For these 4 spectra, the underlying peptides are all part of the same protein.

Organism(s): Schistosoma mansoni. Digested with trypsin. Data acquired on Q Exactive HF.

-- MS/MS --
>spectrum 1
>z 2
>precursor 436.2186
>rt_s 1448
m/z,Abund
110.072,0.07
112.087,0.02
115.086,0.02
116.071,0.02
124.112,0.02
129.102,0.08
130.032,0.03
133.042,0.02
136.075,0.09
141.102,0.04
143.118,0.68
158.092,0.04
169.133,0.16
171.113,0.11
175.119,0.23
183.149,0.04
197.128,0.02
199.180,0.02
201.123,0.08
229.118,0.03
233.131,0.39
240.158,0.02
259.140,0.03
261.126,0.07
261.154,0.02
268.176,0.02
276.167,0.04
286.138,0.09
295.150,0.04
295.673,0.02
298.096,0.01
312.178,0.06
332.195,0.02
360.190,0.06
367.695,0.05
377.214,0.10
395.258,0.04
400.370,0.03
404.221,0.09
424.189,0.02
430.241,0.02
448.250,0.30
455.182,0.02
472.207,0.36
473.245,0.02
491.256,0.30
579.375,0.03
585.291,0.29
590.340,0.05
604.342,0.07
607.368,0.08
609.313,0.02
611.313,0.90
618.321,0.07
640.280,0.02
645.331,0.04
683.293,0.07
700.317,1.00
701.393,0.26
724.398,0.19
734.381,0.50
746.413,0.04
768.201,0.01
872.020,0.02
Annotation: 175.119: y1 +R, 276.167: y2 +T, 377.214: y3 +T, 448.250: y4 +A, 611.313: y5 +Y, 724.398: y6 +L, 261.126: b2 +M[+15.9949]L, 424.189: b3 +Y, 158.092: y1-NH3, 259.140: y2-NH3, 360.190: y3-NH3, 430.241: y4-H2O, 197.128: b2-CH4SO, 233.131: a2, 112.087: immonium R-NH3, 136.075: immonium Y
Assignment: M[+15.9949]LYATTR
Estimated confidence: confident, 99%
Looks chimeric with: KRPPQPLSAASR, charge 3, m/z 436.59; its peaks: 404.221: y4, 491.256: y5, 604.342: y6, 607.368: b5, 701.393: y7

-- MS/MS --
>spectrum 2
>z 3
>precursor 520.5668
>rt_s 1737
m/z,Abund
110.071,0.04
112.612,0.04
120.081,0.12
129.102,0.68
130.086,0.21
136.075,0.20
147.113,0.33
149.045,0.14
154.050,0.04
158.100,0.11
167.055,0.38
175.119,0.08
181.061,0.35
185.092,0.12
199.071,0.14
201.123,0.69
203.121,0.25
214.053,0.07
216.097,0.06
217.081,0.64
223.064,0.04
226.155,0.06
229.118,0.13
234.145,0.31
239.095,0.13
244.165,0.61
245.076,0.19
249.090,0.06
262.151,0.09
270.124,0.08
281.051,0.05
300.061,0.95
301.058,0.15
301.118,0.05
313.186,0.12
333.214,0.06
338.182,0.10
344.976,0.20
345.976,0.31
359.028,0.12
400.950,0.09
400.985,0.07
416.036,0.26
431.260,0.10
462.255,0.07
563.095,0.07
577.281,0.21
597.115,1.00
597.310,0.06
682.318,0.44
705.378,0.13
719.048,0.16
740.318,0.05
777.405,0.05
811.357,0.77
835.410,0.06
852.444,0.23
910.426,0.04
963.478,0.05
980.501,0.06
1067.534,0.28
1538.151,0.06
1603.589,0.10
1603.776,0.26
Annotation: 147.113: y1 +K, 234.145: y2 +S, 333.214: y3 +V, 462.255: y4 +E, 577.281: y5 +D, 705.378: y6 +K, 852.444: y7 +F, 980.501: y8 +Q, 1067.534: y9 +S, 245.076: b2 +DE, 129.102: y1-H2O, 130.086: y1-NH3, 835.410: y7-NH3, 963.478: y8-NH3, 217.081: a2, 120.081: immonium F
Assignment: DETM[+15.9949]SQFKDEVSK
Estimated confidence: confident, 99%

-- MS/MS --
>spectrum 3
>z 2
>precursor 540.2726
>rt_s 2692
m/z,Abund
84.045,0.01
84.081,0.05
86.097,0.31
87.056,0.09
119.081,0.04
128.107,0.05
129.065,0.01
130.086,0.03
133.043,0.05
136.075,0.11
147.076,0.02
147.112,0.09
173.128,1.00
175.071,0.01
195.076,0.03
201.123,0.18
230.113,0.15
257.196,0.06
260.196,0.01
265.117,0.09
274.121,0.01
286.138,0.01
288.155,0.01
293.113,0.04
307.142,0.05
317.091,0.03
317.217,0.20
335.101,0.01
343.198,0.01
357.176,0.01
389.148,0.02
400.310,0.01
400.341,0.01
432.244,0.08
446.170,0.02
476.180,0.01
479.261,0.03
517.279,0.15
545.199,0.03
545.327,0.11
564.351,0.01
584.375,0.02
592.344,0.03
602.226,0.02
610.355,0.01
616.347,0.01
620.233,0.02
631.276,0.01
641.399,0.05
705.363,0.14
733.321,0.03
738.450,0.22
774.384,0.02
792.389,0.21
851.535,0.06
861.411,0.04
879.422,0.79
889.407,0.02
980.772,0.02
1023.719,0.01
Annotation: 147.112: y1 +K, 260.196: y2 +L, 317.217: y3 +G, 432.244: y4 +D, 545.327: y5 +L, 705.363: y6 +C[+57.0215], 792.389: y7 +S, 879.422: y8 +S, 201.123: b2 +SL, 288.155: b3 +S, 130.086: y1-NH3, 774.384: y7-H2O, 861.411: y8-H2O, 357.176: b4-H2O, 173.128: a2, 147.076: int SS-CO, 175.071: int SS, 274.121: int C[+57.0215]L, 286.138: int LDG, 317.091: int SSC[+57.0215]-H2O, 335.101: int SSC[+57.0215], 389.148: int C[+57.0215]LD, 446.170: int C[+57.0215]LDG, 476.180: int SC[+57.0215]LD, 84.081: immonium K-NH3, 86.097: immonium L/I, 133.043: immonium C(cam)
Assignment: SLSSC[+57.0215]LDGLK
Estimated confidence: confident, 99%
Looks chimeric with: TQLPGPGGIIK, charge 2, m/z 540.82; its peaks: 230.113: b2, 343.198: b3, 584.375: y6, 641.399: y7, 738.450: y8, 851.535: y9

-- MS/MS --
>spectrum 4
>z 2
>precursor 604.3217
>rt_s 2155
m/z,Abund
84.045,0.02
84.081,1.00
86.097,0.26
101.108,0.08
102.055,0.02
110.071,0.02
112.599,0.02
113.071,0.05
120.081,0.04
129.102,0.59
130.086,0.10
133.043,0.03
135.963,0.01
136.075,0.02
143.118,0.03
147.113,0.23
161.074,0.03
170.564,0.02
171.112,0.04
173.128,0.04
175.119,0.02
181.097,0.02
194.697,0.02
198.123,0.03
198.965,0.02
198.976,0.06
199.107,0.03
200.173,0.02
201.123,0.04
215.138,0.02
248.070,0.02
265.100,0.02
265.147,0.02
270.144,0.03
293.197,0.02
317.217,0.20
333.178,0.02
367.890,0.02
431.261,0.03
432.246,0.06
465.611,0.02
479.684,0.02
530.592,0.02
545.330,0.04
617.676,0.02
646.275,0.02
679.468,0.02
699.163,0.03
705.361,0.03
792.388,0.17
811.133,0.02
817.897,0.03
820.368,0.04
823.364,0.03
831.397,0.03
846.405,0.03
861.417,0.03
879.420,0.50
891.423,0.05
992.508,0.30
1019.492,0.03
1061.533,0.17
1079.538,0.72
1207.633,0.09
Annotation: 147.113: y1 +K, 317.217: y3 +GL, 432.246: y4 +D, 545.330: y5 +L, 705.361: y6 +C[+57.0215], 792.388: y7 +S, 879.420: y8 +S, 992.508: y9 +L, 1079.538: y10 +S, 891.423: b8, 1061.533: b10 +GL, 129.102: y1-H2O, 130.086: y1-NH3, 861.417: y8-H2O, 198.123: b2-H2O, 199.107: b2-NH3, 646.275: b6-NH3, 101.108: a1, 1207.633: p, 143.118: int GL-CO, 171.112: int GL, 173.128: int SL-CO, 201.123: int SL, 248.070: int SC[+57.0215], 84.081: immonium K-NH3, 86.097: immonium L/I, 133.043: immonium C(cam)
Assignment: KSLSSC[+57.0215]LDGLK
Estimated confidence: confident, 99%

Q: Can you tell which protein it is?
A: Cofilin (G4LZY0).

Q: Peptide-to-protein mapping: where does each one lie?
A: DETMSQFKDEVSK (45-57), MLYATTR (95-101), KSLSSCLDGLK (102-112), SLSSCLDGLK (103-112).

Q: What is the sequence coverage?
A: They cover 22% of the protein, 31 of its 140 residues.